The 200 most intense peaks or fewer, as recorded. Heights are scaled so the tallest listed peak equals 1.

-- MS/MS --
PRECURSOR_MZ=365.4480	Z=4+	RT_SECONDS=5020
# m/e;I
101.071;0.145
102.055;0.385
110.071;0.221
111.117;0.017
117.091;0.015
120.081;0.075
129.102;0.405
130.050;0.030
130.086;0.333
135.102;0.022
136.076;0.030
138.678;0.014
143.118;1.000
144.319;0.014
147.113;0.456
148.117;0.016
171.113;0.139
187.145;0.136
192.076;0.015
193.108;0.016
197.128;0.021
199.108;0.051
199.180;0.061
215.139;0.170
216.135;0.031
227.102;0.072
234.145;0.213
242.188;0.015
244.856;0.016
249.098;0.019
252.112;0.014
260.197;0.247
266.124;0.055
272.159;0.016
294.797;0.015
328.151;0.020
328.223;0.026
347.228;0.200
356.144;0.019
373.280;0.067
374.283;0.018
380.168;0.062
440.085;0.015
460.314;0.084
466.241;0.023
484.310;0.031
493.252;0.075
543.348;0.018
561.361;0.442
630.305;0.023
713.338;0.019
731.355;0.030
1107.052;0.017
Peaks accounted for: 147.113 y1, 260.197 y2, 373.280 y3, 187.145 y3++, 266.124 b2, 380.168 b3, 493.252 b4, 630.305 b5, 731.355 b6, 129.102 y1-H2O, 130.086 y1-NH3, 242.188 y2-H2O, 484.310 y4-H2O, 713.338 b6-H2O, 101.071 a1, 328.151 internal-TPE, 356.144 internal-PEE, 466.241 internal-NIHT, 102.055 immonium E, 110.071 immonium H, 148.117 y1 isotope, 374.283 y3 isotope
Peptide candidates:
  [+57.0215]-AHNIHTPEELLK - 60%
  AH[+57.0215]NIHTPEELLK - 15%
The fragments leave the site open.
Measured neutral mass: 1457.763 Da

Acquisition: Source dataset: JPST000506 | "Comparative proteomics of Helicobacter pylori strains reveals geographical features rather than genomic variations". Experimental condition: organism: Helicobacter pylori. Proteolysis was carried out with trypsin.